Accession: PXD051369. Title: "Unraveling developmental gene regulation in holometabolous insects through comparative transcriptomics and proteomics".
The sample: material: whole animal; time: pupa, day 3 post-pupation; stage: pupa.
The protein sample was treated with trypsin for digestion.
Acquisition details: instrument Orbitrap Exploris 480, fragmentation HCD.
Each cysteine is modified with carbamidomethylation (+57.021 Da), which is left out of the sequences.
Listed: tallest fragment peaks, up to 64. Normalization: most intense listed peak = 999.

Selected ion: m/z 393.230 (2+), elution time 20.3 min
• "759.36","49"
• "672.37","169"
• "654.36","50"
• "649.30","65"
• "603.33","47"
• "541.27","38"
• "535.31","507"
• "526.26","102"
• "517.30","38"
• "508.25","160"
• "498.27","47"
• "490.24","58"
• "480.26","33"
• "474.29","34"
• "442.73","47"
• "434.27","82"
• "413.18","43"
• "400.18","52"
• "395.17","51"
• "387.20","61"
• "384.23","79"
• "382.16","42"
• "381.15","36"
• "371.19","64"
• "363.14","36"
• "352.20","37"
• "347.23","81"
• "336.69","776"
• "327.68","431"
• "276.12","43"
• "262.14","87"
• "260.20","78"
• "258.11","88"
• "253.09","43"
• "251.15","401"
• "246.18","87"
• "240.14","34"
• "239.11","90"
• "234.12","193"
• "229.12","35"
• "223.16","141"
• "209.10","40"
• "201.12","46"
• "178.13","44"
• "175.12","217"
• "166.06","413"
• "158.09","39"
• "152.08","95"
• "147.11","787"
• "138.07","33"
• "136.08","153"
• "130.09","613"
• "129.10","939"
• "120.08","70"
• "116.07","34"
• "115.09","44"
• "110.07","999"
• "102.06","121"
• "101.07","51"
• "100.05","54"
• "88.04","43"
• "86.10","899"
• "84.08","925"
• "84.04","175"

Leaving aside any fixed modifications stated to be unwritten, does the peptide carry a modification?
Modifications to report: none.

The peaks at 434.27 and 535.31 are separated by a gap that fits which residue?
It works out to 101.04, which fits threonine (T) (residue mass 101.05).

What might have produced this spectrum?
IHTSSLK (prob. 0.99)

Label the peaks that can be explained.
- 84.08: K-NH3 immonium
- 86.10: L/I immonium
- 110.07: H immonium
- 129.10: y1-H2O
- 130.09: y1-NH3
- 147.11: y1
- 201.12: int SL
- 223.16: a2
- 239.11: int HT
- 251.15: b2
- 258.11: int TSS-H2O
- 260.20: y2
- 276.12: int TSS
- 327.68: y6-H2O^2+
- 336.69: y6^2+
- 347.23: y3
- 352.20: b3
- 384.23: prec-H2O^2+
- 413.18: int HTSS
- 434.27: y4
- 498.27: a5
- 508.25: b5-H2O
- 517.30: y5-H2O
- 526.26: b5
- 535.31: y5
- 654.36: y6-H2O
- 672.37: y6

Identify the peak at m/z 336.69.
The annotation at m/z 336.69 is y6^2+, which stands for the last 6 residues (HTSSLK), charge 2+.

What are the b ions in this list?
b2, b3 and b5.

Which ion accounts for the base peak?
m/z: 110.07 | Ion: H immonium | Description: the immonium ion of histidine